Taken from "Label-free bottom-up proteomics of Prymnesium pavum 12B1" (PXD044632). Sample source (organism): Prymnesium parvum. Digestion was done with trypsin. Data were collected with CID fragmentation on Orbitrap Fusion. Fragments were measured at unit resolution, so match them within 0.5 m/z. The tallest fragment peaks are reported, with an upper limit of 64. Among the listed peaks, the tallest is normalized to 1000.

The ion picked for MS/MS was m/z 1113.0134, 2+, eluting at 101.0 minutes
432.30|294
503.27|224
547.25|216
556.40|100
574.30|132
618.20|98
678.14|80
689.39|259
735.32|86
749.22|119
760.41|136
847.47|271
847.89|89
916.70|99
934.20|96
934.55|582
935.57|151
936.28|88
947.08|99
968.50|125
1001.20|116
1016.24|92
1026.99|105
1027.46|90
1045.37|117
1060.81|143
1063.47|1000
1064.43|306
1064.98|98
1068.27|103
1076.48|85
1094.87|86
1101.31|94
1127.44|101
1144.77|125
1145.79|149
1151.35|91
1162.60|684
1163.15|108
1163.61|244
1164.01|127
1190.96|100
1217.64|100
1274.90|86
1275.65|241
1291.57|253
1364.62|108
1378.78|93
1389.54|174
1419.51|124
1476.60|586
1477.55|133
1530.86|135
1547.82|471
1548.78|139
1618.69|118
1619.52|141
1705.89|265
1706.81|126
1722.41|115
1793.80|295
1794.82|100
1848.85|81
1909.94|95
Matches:
#1 GDYAISAASNLVESSADAADAAR [near certain]
Modifications: none | Formula: C91H145N27O38 | Precursor error: -5.5 ppm | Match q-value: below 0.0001 | From protein: histidine--tRNA ligase (AB1Y20_017612, A0AB34JPY8) | Protein positions: 107-129 | Species: Prymnesium parvum | Order taken from the database: G1-D2, Y3-I5, D20-R23
Matched peaks: 432.30 [y4], 503.27 [y5], 556.40 [y6-H2O], 574.30 [y6], 678.14 [b7], 689.39 [y7], 749.22 [b8], 760.41 [y8], 847.47 [y9], 934.55 [y10], 935.57 [y10 isotope], 1026.99 [y21^2], 1063.47 [y11], 1064.43 [y11 isotope], 1162.60 [y12], 1275.65 [y13], 1291.57 [b13], 1378.78 [b14], 1389.54 [y14], 1476.60 [y15], 1477.55 [y15 isotope], 1547.82 [y16], 1548.78 [y16 isotope], 1618.69 [y17], 1619.52 [y17 isotope], 1705.89 [y18], 1706.81 [y18 isotope], 1793.80 [b19], 1794.82 [b19 isotope]